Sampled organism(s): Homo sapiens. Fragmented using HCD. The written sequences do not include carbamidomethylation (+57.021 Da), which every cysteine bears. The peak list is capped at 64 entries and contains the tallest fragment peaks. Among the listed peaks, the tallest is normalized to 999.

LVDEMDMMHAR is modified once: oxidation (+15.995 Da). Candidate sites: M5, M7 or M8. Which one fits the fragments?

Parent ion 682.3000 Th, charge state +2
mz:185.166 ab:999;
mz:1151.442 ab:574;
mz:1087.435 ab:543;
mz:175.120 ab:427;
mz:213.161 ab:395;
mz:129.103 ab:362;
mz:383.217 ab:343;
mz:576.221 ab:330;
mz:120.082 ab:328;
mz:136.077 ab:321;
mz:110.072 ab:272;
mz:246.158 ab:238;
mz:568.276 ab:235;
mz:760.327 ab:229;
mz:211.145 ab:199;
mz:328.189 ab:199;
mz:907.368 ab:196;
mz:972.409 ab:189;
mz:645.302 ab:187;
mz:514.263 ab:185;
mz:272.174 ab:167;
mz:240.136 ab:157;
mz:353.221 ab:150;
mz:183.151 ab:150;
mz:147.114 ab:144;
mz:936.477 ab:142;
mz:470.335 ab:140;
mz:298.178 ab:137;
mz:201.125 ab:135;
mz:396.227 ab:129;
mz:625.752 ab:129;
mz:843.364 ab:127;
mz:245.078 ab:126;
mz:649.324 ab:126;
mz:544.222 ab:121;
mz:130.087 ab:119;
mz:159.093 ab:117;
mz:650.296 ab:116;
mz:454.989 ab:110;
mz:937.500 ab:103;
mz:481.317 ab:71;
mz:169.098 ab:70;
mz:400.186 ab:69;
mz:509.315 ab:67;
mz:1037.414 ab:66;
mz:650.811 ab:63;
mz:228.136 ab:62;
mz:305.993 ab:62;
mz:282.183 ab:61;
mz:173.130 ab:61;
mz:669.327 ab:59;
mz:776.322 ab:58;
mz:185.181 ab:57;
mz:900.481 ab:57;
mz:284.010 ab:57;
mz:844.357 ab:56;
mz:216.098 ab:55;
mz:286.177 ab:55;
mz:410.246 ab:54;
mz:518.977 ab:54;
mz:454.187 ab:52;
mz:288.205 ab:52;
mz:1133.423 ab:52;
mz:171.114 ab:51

The modification is on M5: LVDEM[+15.9949]DMMHAR. The assignment to M5 agrees with y5 at 645.302 and y6 at 760.327, while the assignment to M7 does not. Localization to M5 is in line with y4 at 514.263, y5 at 645.302 and y6 at 760.327; localization to M8 is not.

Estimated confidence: near certain, 99%
Annotation:
imm H 110.072
y1 175.120
a2 185.166
b2 213.161
int(DE) 245.078
y2 246.158
b3 328.189
y3 383.217
y7 2+ 454.187
y4 514.263
y9-CH4SO 2+ 544.222
y9 2+ 576.221
y10 2+ 625.752
y5 645.302
parent-CH4SO 2+ 650.296
y6 760.327
y7-CH4SO 843.364
y7 907.368
y8-CH4SO 972.409
y9-CH4SO 1087.435
y9-H2O 1133.423
y9 1151.442